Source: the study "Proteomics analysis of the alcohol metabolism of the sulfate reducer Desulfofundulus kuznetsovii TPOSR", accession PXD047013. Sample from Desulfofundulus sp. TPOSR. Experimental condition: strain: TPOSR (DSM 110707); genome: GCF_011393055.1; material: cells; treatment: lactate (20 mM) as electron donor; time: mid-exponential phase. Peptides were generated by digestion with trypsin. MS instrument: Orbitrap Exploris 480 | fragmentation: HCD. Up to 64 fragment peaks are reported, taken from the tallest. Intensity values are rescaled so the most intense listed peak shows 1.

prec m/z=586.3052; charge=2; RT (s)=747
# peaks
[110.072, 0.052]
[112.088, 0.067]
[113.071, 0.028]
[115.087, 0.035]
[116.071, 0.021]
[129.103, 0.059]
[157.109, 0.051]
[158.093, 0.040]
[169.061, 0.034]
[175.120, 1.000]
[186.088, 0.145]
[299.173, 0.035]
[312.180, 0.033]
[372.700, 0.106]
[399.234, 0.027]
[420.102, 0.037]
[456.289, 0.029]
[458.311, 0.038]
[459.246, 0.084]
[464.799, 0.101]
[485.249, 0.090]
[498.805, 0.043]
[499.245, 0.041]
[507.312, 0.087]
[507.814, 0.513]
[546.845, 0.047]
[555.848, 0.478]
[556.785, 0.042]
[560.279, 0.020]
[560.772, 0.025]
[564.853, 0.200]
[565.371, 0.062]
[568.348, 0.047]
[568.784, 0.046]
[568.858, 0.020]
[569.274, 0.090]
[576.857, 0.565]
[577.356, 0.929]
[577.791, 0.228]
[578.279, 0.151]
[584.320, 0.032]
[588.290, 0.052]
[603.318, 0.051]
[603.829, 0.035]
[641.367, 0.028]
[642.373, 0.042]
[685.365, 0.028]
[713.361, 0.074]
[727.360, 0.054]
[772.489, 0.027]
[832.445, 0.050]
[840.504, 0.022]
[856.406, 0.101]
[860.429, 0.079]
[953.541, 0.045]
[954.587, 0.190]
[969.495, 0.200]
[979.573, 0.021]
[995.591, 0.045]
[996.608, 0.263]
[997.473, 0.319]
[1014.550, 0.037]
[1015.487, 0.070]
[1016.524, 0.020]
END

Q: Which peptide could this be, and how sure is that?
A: GQLEREFHR 0.99

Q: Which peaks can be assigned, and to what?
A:
- 175.120: y1
- 312.180: y2
- 459.246: y3
- 588.290: y4
- 372.700: y5++
- 186.088: b2
- 299.173: b3
- 584.320: b5
- 713.361: b6
- 860.429: b7
- 499.245: b8++
- 157.109: y1-H2O
- 727.360: y5-NH3
- 856.406: y6-NH3
- 969.495: y7-NH3
- 485.249: y7-NH3++
- 169.061: b2-NH3
- 158.093: a2
- 685.365: a6
- 577.791: precursor-NH3++
- 399.234: internal LER
- 110.072: imm H
- 112.088: imm R-NH3

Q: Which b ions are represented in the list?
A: b2, b3, b5, b6, b7 and b8.